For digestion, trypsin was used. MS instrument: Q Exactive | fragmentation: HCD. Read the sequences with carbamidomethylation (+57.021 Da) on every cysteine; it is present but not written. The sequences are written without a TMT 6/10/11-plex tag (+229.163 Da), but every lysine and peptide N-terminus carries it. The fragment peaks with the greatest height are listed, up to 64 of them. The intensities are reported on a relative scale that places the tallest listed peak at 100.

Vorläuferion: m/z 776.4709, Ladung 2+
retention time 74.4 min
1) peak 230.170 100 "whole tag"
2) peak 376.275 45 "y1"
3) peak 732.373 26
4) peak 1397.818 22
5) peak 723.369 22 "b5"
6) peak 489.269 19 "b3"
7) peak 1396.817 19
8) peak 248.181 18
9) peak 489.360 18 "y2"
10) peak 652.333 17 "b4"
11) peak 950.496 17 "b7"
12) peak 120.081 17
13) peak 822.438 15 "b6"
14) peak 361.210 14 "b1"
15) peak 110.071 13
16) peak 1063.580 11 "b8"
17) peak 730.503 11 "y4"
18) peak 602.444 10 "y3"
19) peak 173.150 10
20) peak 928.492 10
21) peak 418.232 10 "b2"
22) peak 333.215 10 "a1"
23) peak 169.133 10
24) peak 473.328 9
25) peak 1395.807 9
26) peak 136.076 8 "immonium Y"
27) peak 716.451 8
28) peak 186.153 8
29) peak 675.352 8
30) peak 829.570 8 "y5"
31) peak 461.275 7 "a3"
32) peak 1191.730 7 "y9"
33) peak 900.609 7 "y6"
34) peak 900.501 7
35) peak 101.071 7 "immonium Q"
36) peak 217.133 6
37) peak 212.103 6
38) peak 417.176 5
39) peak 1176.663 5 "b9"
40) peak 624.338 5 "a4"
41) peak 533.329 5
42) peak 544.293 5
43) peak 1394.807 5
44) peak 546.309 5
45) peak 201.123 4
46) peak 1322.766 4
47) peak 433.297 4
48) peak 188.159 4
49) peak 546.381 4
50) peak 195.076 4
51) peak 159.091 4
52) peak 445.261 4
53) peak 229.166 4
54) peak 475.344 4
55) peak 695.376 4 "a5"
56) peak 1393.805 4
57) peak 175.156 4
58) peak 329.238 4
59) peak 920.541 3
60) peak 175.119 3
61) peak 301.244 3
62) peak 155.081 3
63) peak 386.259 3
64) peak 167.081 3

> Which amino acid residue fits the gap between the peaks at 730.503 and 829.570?
Observed 99.067, residue mass 99.068, matched to valine (V).

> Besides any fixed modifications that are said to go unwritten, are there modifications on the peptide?
None to report.

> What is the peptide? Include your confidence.
MGAYAVQLLK
Assignment confidence: very high, 99%
Alternative assignments: none

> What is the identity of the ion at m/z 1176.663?
The m/z 1176.663 peak is b9, meaning the first 9 residues (MGAYAVQLL), charge 1+.

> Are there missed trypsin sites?
Missed sites: 0.